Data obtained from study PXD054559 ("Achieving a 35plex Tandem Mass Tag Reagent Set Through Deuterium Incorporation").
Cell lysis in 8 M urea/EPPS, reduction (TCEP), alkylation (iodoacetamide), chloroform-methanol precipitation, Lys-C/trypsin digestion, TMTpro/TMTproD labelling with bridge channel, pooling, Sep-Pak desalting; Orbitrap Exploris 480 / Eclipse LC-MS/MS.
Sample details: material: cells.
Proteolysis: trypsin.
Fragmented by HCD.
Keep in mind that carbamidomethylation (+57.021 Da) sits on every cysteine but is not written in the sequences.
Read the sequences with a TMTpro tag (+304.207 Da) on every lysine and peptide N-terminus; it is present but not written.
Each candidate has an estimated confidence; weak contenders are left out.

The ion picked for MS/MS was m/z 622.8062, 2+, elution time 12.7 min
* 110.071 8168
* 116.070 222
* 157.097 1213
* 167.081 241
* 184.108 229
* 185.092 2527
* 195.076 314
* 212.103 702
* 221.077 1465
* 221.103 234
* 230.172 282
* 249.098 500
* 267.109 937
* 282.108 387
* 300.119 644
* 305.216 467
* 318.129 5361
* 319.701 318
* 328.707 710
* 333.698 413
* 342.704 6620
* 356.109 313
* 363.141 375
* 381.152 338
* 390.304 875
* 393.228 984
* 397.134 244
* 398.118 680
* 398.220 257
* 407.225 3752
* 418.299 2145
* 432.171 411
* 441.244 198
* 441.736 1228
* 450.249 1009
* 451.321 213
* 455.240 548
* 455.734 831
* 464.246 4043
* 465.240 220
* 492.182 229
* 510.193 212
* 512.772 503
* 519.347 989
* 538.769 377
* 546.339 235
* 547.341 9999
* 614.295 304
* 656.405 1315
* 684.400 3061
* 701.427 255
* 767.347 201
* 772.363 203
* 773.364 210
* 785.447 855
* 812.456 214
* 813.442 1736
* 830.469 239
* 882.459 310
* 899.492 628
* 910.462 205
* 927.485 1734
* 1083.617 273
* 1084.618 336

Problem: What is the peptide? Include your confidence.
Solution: LEHENPSD
Posterior probability: 99%
Not ruled out: n/a

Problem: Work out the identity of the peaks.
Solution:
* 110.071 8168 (imm. H)
* 116.070 222 (n/a)
* 157.097 1213 (internal-PS-CO)
* 167.081 241 (internal-PS-H2O)
* 184.108 229 (internal-NP-CO)
* 185.092 2527 (internal-PS)
* 195.076 314 (n/a)
* 212.103 702 (internal-NP)
* 221.077 1465 (y2)
* 221.103 234 (n/a)
* 230.172 282 (n/a)
* 249.098 500 (internal-EH-H2O)
* 267.109 937 (internal-EH)
* 282.108 387 (n/a)
* 300.119 644 (y3-H2O)
* 305.216 467 (tag ion)
* 318.129 5361 (y3)
* 319.701 318 (n/a)
* 328.707 710 (n/a)
* 333.698 413 (n/a)
* 342.704 6620 (n/a)
* 356.109 313 (n/a)
* 363.141 375 (internal-HEN-H2O)
* 381.152 338 (internal-HEN)
* 390.304 875 (a1)
* 393.228 984 (n/a)
* 397.134 244 (n/a)
* 398.118 680 (n/a)
* 398.220 257 (b4-H2O++)
* 407.225 3752 (b4++)
* 418.299 2145 (b1)
* 432.171 411 (y4)
* 441.244 198 (n/a)
* 441.736 1228 (n/a)
* 450.249 1009 (n/a)
* 451.321 213 (n/a)
* 455.240 548 (b5-H2O++)
* 455.734 831 (b5-NH3++)
* 464.246 4043 (b5++)
* 465.240 220 (n/a)
* 492.182 229 (n/a)
* 510.193 212 (internal-EHEN)
* 512.772 503 (b6++)
* 519.347 989 (a2)
* 538.769 377 (n/a)
* 546.339 235 (n/a)
* 547.341 9999 (b2)
* 614.295 304 (prec-NH3++)
* 656.405 1315 (a3)
* 684.400 3061 (b3)
* 701.427 255 (n/a)
* 767.347 201 (n/a)
* 772.363 203 (n/a)
* 773.364 210 (n/a)
* 785.447 855 (a4)
* 812.456 214 (n/a)
* 813.442 1736 (b4)
* 830.469 239 (n/a)
* 882.459 310 (n/a)
* 899.492 628 (a5)
* 910.462 205 (b5-NH3)
* 927.485 1734 (b5)
* 1083.617 273 (n/a)
* 1084.618 336 (n/a)

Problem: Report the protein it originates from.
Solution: Presequence protease, mitochondrial (PITRM1, Q5JRX3), residues 184 to 191.

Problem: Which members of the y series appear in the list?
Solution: y2, y3 and y4.

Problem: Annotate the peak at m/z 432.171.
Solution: m/z 432.171: y4, the last 4 residues (NPSD), charge 1+.